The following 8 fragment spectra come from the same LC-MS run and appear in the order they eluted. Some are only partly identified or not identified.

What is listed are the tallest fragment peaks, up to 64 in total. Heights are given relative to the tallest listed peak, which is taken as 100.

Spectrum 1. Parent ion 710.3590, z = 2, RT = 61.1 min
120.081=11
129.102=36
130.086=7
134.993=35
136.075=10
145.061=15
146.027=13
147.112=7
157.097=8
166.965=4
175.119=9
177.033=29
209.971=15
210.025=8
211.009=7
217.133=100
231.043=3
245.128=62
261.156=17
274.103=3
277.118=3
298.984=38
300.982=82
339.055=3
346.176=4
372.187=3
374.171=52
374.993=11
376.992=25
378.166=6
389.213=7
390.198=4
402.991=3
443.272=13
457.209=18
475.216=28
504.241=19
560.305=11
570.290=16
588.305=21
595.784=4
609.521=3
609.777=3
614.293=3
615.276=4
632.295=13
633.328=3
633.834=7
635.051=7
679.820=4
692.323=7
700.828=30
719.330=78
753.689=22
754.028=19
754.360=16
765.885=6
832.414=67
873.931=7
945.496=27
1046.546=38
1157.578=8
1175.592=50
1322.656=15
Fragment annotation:
* 147.112 = y1 +K
* 261.156 = y3 +GG
* 389.213 = y4 +Q
* 504.241 = y5 +N[Deamidated]
* 632.295 = y6 +Q
* 719.330 = y7 +S
* 832.414 = y8 +L
* 945.496 = y9 +L
* 1046.546 = y10 +T
* 1175.592 = y11 +E
* 1322.656 = y12 +F
* 245.128 = b2 +PF
* 374.171 = b3 +E
* 475.216 = b4 +T
* 588.305 = b5 +L
* 129.102 = y1-H2O
* 130.086 = y1-NH3
* 372.187 = y4-NH3
* 615.276 = y6-NH3
* 1157.578 = y11-H2O
* 457.209 = b4-H2O
* 570.290 = b5-H2O
* 217.133 = a2
* 346.176 = a3
* 560.305 = a5
* 277.118 = int. FE
* 378.166 = int. FET
* 120.081 = F immonium
Potential peptides:
1) PFETLLSQN[Deamidated]QGGK: 65%
2) PFETLLSQNQ[Deamidated]GGK: 30%
Species: Homo sapiens

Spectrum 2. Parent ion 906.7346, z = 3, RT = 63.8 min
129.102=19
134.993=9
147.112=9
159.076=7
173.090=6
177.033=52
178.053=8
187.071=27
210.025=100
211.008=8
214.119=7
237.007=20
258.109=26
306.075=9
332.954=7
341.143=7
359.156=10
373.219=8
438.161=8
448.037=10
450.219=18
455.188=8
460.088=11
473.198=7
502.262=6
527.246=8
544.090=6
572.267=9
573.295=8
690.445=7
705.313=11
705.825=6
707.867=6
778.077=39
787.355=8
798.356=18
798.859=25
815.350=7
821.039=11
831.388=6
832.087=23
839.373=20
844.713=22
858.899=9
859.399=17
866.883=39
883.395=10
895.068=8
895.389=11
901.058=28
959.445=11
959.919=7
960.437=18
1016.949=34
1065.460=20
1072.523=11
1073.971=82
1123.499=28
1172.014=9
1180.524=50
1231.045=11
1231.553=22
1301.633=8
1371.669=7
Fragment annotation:
* 147.112 = y1 +K
* 450.219 = y4 +STD
* 705.313 = y12^2+
* 798.356 = y13^2+ +W
* 866.883 = y14^2+ +H
* 959.919 = y15^2+ +W
* 1016.949 = y16^2+ +N
* 1073.971 = y17^2+ +N
* 1180.524 = y19^2+ +NV
* 1231.045 = y20^2+ +T
* 821.039 = y20^3+
* 844.713 = y21^3+ +A
* 187.071 = b2 +AD
* 258.109 = b3 +A
* 359.156 = b4 +T
* 473.198 = b5 +N
* 572.267 = b6 +V
* 1123.499 = b10
* 129.102 = y1-H2O
* 173.090 = y3-H2O^2+
* 1065.460 = y17-NH3^2+
* 1172.014 = y19-NH3^2+
* 341.143 = b4-H2O
* 455.188 = b5-H2O
* 839.373 = b14-H2O^2+
* 159.076 = a2
* 901.058 = parent-NH3^3+
* 214.119 = int. NV
* 798.859 = y13^2+ iso1
* 1231.553 = y20^2+ iso1
Potential peptides:
1) ADATNVNNWHWTERDASNWSTDK: 99%
Modifications: none | Elemental formula: C116H164N36O41 | Precursor mass error: -1.3 ppm | Bonds covered: 12 of 22 | Species: Homo sapiens

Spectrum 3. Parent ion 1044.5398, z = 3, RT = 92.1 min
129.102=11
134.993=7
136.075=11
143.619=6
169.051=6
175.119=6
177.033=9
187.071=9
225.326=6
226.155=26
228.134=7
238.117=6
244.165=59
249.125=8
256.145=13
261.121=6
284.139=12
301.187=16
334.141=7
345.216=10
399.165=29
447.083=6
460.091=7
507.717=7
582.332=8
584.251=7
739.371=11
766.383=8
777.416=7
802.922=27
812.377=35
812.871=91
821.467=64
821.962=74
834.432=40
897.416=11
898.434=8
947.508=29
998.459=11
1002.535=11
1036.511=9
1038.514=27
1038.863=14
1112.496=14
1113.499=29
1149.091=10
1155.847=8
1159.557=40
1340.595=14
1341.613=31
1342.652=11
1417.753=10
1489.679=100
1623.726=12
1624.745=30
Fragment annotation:
* 244.165 = y2 +PK
* 345.216 = y3 +T
* 777.416 = y7
* 834.432 = y8 +G
* 947.508 = y9 +L
* 821.467 = y15^2+
* 766.383 = b6
* 897.416 = b7 +M
* 1159.557 = b9 +YV
* 1489.679 = b12 +SQD
* 1149.091 = b19^2+
* 129.102 = y1-H2O
* 226.155 = y2-H2O
* 1038.514 = parent-NH3^3+
* 136.075 = Y immonium
* 821.962 = y15^2+ iso1
Potential peptides:
1) AYLRDFMYVSQDPKDQLLLGPTYATPK as its M+1 isotope: 90%
Modifications: none | Elemental formula: C144H220N34O42S | Bonds covered: 9 of 26 | Species: Homo sapiens

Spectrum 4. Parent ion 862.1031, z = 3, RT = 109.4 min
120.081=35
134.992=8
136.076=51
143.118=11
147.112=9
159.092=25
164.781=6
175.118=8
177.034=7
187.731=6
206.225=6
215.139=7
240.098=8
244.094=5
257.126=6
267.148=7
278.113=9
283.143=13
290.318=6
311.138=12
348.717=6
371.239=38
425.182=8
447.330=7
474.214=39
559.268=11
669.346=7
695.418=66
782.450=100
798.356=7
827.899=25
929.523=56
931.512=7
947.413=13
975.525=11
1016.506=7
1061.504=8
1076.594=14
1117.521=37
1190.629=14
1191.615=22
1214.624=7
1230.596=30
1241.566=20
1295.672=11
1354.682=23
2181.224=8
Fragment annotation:
* 175.118 = y1 +R
* 371.239 = y3 +PV
* 695.418 = y6 +PLN
* 782.450 = y7 +S
* 929.523 = y8 +F
* 1076.594 = y9 +F
* 1190.629 = y10 +N
* 1117.521 = b10
* 559.268 = b10^2+
* 1230.596 = b11 +I
* 827.899 = b14^2+ +YNF
* 143.118 = a2
* 244.094 = int. EN
* 278.113 = int. YN
* 425.182 = int. YNF
* 120.081 = F immonium
* 136.076 = Y immonium
Potential peptides:
1) GLPYRATENDIYNFFSPLNPVR as its M+1 isotope: 85%
Modifications: none | Elemental formula: C119H175N31O34 | Bonds covered: 9 of 21 | Species: Homo sapiens

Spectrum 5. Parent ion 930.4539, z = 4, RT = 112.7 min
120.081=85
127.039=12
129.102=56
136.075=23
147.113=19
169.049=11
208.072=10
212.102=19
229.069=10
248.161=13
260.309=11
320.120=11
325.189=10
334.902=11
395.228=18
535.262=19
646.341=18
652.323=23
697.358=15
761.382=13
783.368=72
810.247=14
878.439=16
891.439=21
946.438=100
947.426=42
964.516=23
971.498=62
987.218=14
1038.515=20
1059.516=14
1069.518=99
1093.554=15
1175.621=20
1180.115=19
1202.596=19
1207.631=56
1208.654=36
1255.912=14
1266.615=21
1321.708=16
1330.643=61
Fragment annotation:
* 147.113 = y1 +K
* 248.161 = y2 +T
* 395.228 = y3 +F
* 652.323 = y5 +EQ
* 783.368 = y6 +M
* 946.438 = y7 +Y
* 1059.516 = y8 +L
* 891.439 = b8
* 1038.515 = b9 +F
* 761.382 = b14^2+
* 971.498 = b18^2+
* 1093.554 = b20^2+ +PF
* 129.102 = y1-H2O
* 120.081 = F immonium
* 136.075 = Y immonium
Potential peptides:
1) YLKPSGNMFPTIGDVHLAPFTDEQLYMEQFTK as its M+1 isotope: 85%
Modifications: none | Elemental formula: C171H253N39O50S2 | Bonds covered: 12 of 31 | Species: Homo sapiens

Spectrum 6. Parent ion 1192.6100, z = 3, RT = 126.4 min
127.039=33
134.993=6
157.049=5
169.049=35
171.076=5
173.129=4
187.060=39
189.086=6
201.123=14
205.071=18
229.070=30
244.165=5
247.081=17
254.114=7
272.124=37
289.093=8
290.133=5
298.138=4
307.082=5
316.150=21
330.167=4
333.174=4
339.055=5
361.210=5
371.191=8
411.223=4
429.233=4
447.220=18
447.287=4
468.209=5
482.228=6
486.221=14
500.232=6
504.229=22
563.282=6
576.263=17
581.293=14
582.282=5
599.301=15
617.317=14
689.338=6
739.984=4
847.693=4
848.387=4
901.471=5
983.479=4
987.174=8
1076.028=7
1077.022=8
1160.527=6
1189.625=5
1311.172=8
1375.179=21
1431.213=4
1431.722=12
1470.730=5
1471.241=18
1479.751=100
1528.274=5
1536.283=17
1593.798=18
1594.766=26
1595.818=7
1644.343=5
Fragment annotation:
* 333.174 = y3 +EGK
* 447.220 = y4 +N
* 576.263 = y5 +E
* 689.338 = y6 +I
* 1076.028 = y17^2+
* 1431.213 = y23^2+
* 1479.751 = y24^2+ +P
* 1536.283 = y25^2+ +L
* 1593.798 = y26^2+ +D
* 189.086 = b2 +TS
* 290.133 = b3 +T
* 504.229 = b5 +VD
* 617.317 = b6 +L
* 316.150 = y3-NH3
* 1470.730 = y24-H2O^2+
* 1471.241 = y24-NH3^2+
* 171.076 = b2-H2O
* 272.124 = b3-H2O
* 371.191 = b4-H2O
* 486.221 = b5-H2O
* 599.301 = b6-H2O
* 173.129 = int. TV-CO
* 201.123 = int. TV
* 429.233 = int. TVDL
* 582.282 = int. PIENQ
* 1431.722 = y23^2+ iso1
Potential peptides:
1) TSTVDLPIENQLLWQIDREMLNLYIENEGK as its M+1 isotope: 90%
Modifications: none | Elemental formula: C158H252N40O52S | Bonds covered: 11 of 29 | Species: Homo sapiens

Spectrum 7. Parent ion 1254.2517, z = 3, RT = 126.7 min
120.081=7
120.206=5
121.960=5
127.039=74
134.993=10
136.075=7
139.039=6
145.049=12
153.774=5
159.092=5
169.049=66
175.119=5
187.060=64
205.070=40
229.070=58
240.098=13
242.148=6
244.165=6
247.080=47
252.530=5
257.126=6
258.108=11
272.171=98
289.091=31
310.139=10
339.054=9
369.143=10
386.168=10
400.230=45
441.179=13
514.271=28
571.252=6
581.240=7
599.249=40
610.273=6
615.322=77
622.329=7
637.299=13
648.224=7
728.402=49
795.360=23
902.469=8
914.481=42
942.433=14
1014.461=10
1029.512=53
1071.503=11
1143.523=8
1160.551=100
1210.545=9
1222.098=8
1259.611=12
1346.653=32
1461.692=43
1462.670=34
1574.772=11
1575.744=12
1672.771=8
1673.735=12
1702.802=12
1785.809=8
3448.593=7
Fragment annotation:
* 175.119 = y1 +R
* 272.171 = y2 +P
* 400.230 = y3 +Q
* 514.271 = y4 +N
* 615.322 = y5 +T
* 728.402 = y6 +L
* 914.481 = y7 +W
* 1029.512 = y8 +D
* 1160.551 = y9 +M
* 1259.611 = y10 +V
* 1346.653 = y11 +S
* 1461.692 = y12 +D
* 1574.772 = y13 +L
* 1702.802 = y14 +Q
* 599.249 = b6
* 795.360 = b8 +PV
* 942.433 = b9 +F
* 1672.771 = b15
* 1143.523 = y9-NH3
* 581.240 = b6-H2O
* 571.252 = a6
* 240.098 = int. EQ-H2O
* 242.148 = int. QI
* 257.126 = int. QQ
* 258.108 = int. EQ
* 310.139 = int. PPD
* 386.168 = int. QQE
* 441.179 = int. PPDM
* 637.299 = int. PPDMPV
* 120.081 = F immonium
* 159.092 = W immonium
Potential peptides:
1) GTPPDMPVFTEQMQIQQEQLDSVMDWLTNQPR as its M+1 isotope: 85%
Modifications: none | Elemental formula: C162H251N43O54S3 | Bonds covered: 18 of 31 | Species: Homo sapiens

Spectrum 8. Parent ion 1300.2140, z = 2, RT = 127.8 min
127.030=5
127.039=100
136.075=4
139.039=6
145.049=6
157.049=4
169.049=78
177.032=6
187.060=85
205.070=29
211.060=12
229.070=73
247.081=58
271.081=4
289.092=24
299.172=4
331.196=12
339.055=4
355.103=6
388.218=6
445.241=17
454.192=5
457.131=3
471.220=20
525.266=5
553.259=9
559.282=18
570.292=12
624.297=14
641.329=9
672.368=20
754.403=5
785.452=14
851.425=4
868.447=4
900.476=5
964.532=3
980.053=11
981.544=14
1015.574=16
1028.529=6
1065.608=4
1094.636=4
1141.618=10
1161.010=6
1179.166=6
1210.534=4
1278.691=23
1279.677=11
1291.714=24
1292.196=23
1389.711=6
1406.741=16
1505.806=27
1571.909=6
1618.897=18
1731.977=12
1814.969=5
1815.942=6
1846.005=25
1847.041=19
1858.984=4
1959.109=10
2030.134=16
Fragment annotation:
* 331.196 = y3 +PSK
* 388.218 = y4 +G
* 445.241 = y5 +G
* 559.282 = y6 +N
* 672.368 = y7 +L
* 785.452 = y8 +I
* 900.476 = y9 +D
* 1028.529 = y10 +Q
* 1141.618 = y11 +I
* 1278.691 = y12 +H
* 1406.741 = y13 +Q
* 1505.806 = y14 +V
* 1618.897 = y15 +I
* 1731.977 = y16 +L
* 1846.005 = y17 +N
* 1959.109 = y18 +I
* 980.053 = y18^2+
* 2030.134 = y19 +A
* 1015.574 = y19^2+
* 471.220 = b5
* 570.292 = b6 +V
* 641.329 = b7 +A
* 754.403 = b8 +I
* 868.447 = b9 +N
* 981.544 = b10 +L
* 1094.636 = b11 +I
* 1571.909 = b15
* 1814.969 = b17 +QD
* 964.532 = b18^2+ +I
* 1389.711 = y13-NH3
* 454.192 = b5-NH3
* 553.259 = b6-NH3
* 624.297 = b7-NH3
* 851.425 = b9-NH3
* 1291.714 = parent-NH3^2+
* 299.172 = int. AIN
Potential peptides:
1) GADNLVAINLIVQHIQDILNGGPSK: 99%
Modifications: none | Elemental formula: C114H191N33O36 | Precursor mass error: +0.2 ppm | Bonds covered: 18 of 24 | Species: Homo sapiens

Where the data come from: Material from Homo sapiens was analysed. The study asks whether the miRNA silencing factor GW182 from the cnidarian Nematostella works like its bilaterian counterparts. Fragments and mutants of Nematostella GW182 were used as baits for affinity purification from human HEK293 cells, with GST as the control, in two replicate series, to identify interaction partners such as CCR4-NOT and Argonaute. Affinity purification of tagged Nematostella GW182 constructs (full length, CED domain, CED tryptophan-to-alanine mutant, CED deletion, DNAJ fragment) or GST from HEK293 cell lysates, followed by LC-MS/MS on a Q Exactive. Experimental condition: strain: HEK293; material: cells; method: affinity purification LC-MS/MS, Q Exactive. For digestion, trypsin was used. Peptide fragmentation: HCD.